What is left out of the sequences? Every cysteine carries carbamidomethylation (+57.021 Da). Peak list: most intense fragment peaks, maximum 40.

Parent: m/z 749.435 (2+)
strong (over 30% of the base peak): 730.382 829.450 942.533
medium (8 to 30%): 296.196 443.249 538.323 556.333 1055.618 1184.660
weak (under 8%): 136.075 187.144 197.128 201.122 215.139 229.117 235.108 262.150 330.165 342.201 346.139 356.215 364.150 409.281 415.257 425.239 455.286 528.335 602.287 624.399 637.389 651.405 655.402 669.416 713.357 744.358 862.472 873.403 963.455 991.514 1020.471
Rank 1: LTVEILVPSSQVGR
Match confidence: fairly high
Not ruled out: none in contention
PTMs: none | Chemical formula: C66H116N18O21 | Theoretical neutral mass: 1496.8562 Da | Share of listed intensity explained: 83% | Backbone bonds with an ion: 6 of 13 | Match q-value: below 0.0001 | Protein: IGF-II mRNA-binding protein (NEZAVI_LOCUS5128, A0A9P0H3Q6) | Position in protein: 458-471 | Protein's organism: Nezara viridula | Observed mass: 1496.855 Da | Residues whose order the peaks leave open: L1-T2, P8-R14
Assigned peaks: 730.382 y7, 942.533 y9, 829.450 y8, 443.249 b4, 556.333 b5, 1055.618 y10, 538.323 b5-H2O, 296.196 b3-H2O, 1184.660 y11, 651.405 b6-H2O, 215.139 b2, 669.416 b6, 197.128 b2-H2O, 342.201 VEI internal, 425.239 b4-H2O, 330.165 TVE internal, 229.117 VE internal, 455.286 VEIL internal, 187.144 a2, 201.122 TV internal, 415.257 a4, 356.215 EIL internal, 528.335 a5, 713.357 y7-NH3

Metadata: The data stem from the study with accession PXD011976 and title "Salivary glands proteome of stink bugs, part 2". Sample source (organism): Nezara viridula. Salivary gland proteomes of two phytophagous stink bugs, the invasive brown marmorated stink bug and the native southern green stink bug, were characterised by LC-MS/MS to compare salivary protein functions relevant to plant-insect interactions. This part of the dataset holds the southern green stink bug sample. Conditions of this sample: material: salivary glands; sex and stage: mature female; extract: soluble protein extract, trypsin digest. The proteins underwent trypsin digestion. Run on Q Exactive Plus.